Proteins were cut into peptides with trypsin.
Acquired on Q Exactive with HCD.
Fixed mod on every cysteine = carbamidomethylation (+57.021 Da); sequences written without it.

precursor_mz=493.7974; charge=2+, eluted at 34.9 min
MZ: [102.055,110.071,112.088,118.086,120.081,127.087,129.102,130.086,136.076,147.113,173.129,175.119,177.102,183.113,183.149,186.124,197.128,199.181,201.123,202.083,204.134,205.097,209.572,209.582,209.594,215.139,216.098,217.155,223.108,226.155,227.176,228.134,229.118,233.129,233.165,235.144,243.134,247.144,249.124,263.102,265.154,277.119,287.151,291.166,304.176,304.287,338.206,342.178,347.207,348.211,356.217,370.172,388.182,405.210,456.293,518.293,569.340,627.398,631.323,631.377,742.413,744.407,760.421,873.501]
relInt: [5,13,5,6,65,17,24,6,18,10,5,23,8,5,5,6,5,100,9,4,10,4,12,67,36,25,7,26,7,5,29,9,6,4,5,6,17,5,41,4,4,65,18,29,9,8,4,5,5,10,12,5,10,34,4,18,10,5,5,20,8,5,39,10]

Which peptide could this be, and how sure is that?
ILELINSGK
Confidence: almost certain
Other contenders: none

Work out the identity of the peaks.
- immonium E, 102.055
- y1-H2O, 129.102
- y1-NH3, 130.086
- y1, 147.113
- y2-H2O, 186.124
- a2, 199.181
- y2, 204.134
- b2, 227.176
- y3, 291.166
- b3-H2O, 338.206
- b3, 356.217
- y4-NH3, 388.182
- y4, 405.210
- y5, 518.293
- y6, 631.377
- y7-H2O, 742.413
- y7, 760.421
- y8, 873.501